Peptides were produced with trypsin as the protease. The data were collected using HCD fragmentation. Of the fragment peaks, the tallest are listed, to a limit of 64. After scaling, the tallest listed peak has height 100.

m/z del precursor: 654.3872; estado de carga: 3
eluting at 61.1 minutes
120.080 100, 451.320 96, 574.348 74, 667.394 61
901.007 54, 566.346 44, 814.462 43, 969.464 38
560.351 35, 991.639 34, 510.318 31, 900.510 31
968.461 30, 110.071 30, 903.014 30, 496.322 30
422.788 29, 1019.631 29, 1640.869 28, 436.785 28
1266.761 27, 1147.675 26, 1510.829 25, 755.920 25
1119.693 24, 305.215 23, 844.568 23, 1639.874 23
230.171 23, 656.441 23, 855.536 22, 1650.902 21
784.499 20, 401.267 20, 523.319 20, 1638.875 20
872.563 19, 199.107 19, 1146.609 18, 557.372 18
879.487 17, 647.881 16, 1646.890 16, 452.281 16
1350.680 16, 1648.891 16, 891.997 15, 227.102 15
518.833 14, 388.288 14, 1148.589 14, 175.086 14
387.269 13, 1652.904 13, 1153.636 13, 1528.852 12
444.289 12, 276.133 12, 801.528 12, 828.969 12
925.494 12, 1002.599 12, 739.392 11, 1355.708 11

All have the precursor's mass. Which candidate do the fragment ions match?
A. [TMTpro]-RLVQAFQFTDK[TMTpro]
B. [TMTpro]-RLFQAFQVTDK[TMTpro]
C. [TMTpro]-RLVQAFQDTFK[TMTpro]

A. The b and y ion matches total 14 for A, 6 for B and 12 for C.

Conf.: confident
Ion assignments: y1 +K[TMTpro] (451.320) | y2 +D (566.346) | y3 +T (667.394) | y4 +F (814.462) | b4 (801.528) | b4(2+) (401.267) | b5 +A (872.563) | b5(2+) (436.785) | b6 +F (1019.631) | b6(2+) (510.318) | b7(2+) +Q (574.348) | b8(2+) +F (647.881) | b10 +TD (1510.829) | b10(2+) (755.920) | y5-NH3 (925.494) | b2-NH3 (557.372) | b3-NH3 (656.441) | b4-NH3 (784.499) | b5-NH3 (855.536) | b6-NH3 (1002.599) | a5 (844.568) | a6 (991.639) | internal FQ (276.133) | F immonium (120.080) | intact tag (305.215)